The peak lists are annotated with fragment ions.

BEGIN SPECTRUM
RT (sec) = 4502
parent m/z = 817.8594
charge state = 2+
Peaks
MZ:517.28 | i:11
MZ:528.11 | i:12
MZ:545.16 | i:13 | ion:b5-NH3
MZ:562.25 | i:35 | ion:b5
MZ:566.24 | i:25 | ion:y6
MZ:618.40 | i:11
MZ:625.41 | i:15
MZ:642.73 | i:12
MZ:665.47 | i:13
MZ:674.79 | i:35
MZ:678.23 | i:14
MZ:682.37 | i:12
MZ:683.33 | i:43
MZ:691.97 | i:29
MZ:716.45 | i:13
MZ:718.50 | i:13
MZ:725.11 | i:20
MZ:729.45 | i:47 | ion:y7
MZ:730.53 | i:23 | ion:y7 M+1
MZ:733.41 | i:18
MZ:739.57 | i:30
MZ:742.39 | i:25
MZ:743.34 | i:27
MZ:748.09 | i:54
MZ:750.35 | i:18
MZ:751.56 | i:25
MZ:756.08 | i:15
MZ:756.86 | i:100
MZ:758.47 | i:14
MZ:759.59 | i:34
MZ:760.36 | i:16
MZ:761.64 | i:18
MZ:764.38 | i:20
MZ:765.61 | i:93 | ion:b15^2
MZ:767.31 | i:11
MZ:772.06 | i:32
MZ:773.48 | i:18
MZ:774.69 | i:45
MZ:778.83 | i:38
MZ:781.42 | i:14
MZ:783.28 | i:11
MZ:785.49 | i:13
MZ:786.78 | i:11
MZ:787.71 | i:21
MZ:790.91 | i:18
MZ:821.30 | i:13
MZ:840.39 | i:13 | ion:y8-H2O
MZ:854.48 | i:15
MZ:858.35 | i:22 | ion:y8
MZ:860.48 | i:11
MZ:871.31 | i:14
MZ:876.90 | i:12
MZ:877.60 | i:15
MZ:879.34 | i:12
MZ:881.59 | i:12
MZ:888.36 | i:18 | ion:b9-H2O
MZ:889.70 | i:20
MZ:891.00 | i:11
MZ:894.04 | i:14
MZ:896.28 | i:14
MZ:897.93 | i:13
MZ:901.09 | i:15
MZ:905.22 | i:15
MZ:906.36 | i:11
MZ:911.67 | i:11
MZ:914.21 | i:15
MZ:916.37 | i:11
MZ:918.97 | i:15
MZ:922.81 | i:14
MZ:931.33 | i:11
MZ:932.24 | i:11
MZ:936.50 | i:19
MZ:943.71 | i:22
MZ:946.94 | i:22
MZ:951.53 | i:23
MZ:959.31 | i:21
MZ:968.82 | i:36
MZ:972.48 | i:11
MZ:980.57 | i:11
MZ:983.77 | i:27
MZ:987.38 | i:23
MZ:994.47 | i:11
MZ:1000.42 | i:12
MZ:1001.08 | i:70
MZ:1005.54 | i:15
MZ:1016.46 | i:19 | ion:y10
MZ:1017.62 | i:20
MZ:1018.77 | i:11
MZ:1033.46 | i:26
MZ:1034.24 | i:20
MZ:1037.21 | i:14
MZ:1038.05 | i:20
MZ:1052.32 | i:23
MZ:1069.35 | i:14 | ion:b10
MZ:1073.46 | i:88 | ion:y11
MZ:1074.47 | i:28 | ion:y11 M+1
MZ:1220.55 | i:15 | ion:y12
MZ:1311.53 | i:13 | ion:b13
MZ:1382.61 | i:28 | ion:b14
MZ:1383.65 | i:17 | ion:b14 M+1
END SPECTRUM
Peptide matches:
- DANNFGGTEYGGKAFS (0.99)
Modified residues: none; Share of listed intensity explained: 23%; Cleavages seen: 9 of 15; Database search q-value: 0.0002; Precursor neutral mass: 1633.704 Da; Order not shown by the fragments: D1-N4, G7-T8, G11-K13

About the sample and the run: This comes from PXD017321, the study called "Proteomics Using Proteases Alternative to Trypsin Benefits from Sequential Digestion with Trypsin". The sample was sourced from Schizosaccharomyces pombe OY26. Recorded for this sample: strain: oy26; material: whole cell lysate; extract: in-gel digest with AspN. Digestion enzyme: Asp-N. Fragmentation by CID; spectra measured on LTQ Orbitrap Elite. The fragment scans are low resolution (about ±0.5 m/z).